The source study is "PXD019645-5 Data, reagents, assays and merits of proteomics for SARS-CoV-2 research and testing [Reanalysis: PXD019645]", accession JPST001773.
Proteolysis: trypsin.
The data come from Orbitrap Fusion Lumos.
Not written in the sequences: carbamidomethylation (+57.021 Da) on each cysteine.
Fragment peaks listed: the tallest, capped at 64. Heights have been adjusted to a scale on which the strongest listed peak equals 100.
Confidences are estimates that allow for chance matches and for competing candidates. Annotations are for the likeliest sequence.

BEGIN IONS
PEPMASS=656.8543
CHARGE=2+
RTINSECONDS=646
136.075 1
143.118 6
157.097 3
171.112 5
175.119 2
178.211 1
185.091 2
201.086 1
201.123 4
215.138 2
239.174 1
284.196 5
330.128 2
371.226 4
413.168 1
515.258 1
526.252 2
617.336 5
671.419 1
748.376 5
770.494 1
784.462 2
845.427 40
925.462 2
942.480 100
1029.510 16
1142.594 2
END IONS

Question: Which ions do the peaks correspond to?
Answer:
y1 +R	175.12
y6	617.34
y7 +M	748.38
y8 +P	845.43
y9 +P	942.48
y10 +S	1029.51
y10++	515.26
y11 +L	1142.59
b2 +GL	171.11
b3 +L	284.20
b4 +S	371.23
y9-NH3	925.46
a2	143.12
internal SP-CO	157.10
internal SP	185.09
internal LS	201.12

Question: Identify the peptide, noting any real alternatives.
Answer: GLLSPPMGQSGLR (very strong, 99%)

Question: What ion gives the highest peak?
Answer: That's y9 at m/z 942.480, in other words the last 9 residues (PPMGQSGLR), charge 1+.

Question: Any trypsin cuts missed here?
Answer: No missed sites.

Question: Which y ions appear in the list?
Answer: y1, y6, y7, y8, y9, y10 and y11.